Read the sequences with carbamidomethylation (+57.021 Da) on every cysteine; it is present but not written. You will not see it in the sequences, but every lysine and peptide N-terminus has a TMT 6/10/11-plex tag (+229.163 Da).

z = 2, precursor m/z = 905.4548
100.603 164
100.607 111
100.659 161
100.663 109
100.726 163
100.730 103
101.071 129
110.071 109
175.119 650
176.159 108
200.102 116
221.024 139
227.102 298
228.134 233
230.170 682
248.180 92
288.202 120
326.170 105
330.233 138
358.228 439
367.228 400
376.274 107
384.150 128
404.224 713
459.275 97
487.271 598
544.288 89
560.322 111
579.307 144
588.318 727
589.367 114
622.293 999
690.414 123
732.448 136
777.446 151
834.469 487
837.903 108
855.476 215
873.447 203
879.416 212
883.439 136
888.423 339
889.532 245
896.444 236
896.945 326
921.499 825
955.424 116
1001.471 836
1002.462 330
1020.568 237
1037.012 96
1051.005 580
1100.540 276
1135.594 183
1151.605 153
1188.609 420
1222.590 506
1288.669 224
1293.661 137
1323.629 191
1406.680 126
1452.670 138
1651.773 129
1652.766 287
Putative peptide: QETPGIFADW[+31.9898]AASR
Probability correct: 90%
PTMs: dioxidation on W10
Calculated monoisotopic mass: 1808.8896 Da
Error: +3.0 ppm
Intensity explained: 44%
Bonds covered: 7 of 13
Stretches of unproven order: P4-I6, F7-D9, A11-S13
Annotation:
101.071 → Q immonium
175.119 → y(1)+
230.170 → cleaved tag
330.233 → a(1)+
358.228 → b(1)+
404.224 → y(4)+
459.275 → a(2)+
487.271 → b(2)+
560.322 → a(3)+
588.318 → b(3)+
622.293 → y(5)+
855.476 → b(6)+
896.444 → prec-H2O++
896.945 → prec-NH3++
955.424 → y(8)+
1188.609 → b(9)+
1222.590 → y(11)+
1323.629 → y(12)+
1406.680 → b(10)+
1452.670 → y(13)+

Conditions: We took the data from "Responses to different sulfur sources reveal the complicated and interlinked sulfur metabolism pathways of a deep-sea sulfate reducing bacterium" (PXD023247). Sample from Oceanidesulfovibrio marinus. Protein cleavage by trypsin. The mass spectrometer used was Q Exactive Plus, with HCD as the fragmentation method.